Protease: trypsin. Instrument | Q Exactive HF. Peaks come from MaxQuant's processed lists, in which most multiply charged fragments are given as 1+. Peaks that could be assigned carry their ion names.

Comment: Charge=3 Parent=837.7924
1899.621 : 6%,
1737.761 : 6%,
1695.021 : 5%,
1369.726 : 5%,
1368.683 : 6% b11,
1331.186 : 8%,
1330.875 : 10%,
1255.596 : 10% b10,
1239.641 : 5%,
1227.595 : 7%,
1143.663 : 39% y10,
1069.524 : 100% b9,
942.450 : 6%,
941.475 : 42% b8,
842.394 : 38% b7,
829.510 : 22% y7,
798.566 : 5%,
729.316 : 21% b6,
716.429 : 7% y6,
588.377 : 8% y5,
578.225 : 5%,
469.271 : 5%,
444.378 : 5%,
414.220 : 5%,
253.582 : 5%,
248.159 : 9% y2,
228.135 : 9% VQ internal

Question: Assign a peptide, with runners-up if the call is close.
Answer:
- [+42.0106]-GESRQELVQWLNSLLQLNITK | 99%

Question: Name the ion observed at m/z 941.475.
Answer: Peak m/z 941.475 -> b8: the first 8 residues (GESRQELV), charge 1+.

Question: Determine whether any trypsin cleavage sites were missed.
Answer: Missed cleavage count: 1; located after R4.